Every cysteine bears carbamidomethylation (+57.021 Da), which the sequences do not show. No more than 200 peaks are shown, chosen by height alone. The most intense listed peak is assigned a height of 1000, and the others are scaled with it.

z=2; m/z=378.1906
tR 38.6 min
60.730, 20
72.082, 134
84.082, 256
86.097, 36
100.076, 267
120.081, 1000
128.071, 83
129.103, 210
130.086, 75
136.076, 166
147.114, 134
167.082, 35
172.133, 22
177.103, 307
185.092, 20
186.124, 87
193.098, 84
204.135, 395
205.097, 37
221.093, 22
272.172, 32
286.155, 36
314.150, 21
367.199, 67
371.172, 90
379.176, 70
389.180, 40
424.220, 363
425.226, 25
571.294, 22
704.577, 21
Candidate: [+27.9949]-VGFGYGK, 90%
Mods: formylation on the N-terminus | Chemical formula: C36H50N8O10 | Precursor mass error: +2.2 ppm | Share of listed intensity explained: 94% | Cleavages seen: 6 of 6 | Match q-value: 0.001 | Precursor neutral mass: 754.367 Da | Order not shown by the fragments: none
Fragment ions: y1 = 147.11 | y2 = 204.14 | y3 = 367.20 | y4 = 424.22 | y5 = 571.29 | b1 = 128.07 | b2 = 185.09 | b4 = 389.18 | y1-18 = 129.10 | y1-17 = 130.09 | y2-18 = 186.12 | b2-18 = 167.08 | b3-18 = 314.15 | b4-18 = 371.17 | a1 = 100.08 | int GF-28 = 177.10 | int GY-28 = 193.10 | int GF = 205.10 | int GY = 221.09 | imm(V) = 72.08 | imm(K-17) = 84.08 | imm(F) = 120.08 | imm(Y) = 136.08 | y4 M+1 = 425.23

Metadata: Protease: trypsin. Frag. method: HCD.